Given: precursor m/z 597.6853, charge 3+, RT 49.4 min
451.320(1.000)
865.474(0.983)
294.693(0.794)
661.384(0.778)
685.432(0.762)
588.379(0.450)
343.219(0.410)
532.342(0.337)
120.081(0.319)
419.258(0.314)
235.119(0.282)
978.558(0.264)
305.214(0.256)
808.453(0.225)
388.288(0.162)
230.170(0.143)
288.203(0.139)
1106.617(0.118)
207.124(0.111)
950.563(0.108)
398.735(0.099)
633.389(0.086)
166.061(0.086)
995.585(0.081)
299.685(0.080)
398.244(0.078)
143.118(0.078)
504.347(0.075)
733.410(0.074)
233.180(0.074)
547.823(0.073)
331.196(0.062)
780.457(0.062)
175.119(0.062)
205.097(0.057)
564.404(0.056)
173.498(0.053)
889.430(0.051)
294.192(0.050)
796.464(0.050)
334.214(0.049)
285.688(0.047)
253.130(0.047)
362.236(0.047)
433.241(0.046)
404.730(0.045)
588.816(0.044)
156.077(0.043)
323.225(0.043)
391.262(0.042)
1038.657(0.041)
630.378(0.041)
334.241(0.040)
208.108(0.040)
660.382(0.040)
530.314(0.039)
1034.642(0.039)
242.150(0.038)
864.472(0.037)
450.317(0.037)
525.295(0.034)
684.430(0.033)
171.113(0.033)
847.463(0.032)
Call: [+304.2071]-NLEFGLQPHK[+304.2071] - near certain
Mods: a TMTpro tag on the N-terminus and a TMTpro tag on K10 | Monoisotopic mass: 1790.0336 Da | Error: +0.3 ppm | Protein match: G/T mismatch-specific thymine DNA glycosylase (Tdg, A0A096MK32) | Location: 255-264 | Taxon: Rattus norvegicus | Order taken from the database: none
Assignments:
120.081	Imm-F
143.118	int. GL-CO
171.113	int. GL
205.097	int. FG
207.124	int. PH-CO
235.119	int. PH
242.150	int. LQ
294.693	y2++
305.214	tag ion
343.219	y3++
391.262	a1
398.735	y4-NH3++
419.258	b1
451.320	y1
504.347	a2
532.342	b2
588.379	y2
633.389	a3
661.384	b3
685.432	y3
780.457	a4
796.464	y4-NH3
808.453	b4
847.463	b5-H2O
865.474	b5
950.563	a6
978.558	b6
1106.617	b7

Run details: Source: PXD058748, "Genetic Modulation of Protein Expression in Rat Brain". The biological material was derived from Rattus norvegicus. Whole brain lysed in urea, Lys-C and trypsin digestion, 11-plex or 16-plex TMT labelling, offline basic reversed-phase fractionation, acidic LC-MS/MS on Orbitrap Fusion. Sample details: material: whole brain. The peptides come from proteins digested with trypsin. MS/MS on Orbitrap Fusion, fragmentation by HCD.